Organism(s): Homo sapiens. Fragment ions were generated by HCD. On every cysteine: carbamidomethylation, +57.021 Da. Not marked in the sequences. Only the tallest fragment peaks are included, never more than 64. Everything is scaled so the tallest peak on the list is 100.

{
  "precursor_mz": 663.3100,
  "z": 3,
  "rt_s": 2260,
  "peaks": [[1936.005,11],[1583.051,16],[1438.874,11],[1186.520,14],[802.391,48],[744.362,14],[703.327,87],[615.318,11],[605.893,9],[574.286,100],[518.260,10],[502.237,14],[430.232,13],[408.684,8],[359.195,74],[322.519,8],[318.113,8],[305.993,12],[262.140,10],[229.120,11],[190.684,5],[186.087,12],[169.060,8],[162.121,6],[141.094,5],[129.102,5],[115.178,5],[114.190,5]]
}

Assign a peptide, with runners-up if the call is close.
MGELALEGAEGQVEGSAPDK (probable)

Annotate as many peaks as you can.
  262.140 y(2)
  359.195 y(3)
  430.232 y(4)
  574.286 y(6)
  703.327 y(7)
  802.391 y(8)
  318.113 b(3)
  502.237 b(5)
  615.318 b(6)
  744.362 b(7)
  129.102 y(1)-H2O
  186.087 int(GQ)
  229.120 int(VE)

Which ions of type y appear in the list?
y2, y3, y4, y6, y7 and y8.

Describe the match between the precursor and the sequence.
A theoretical m/z of 663.3141 puts the error at -6.2 ppm.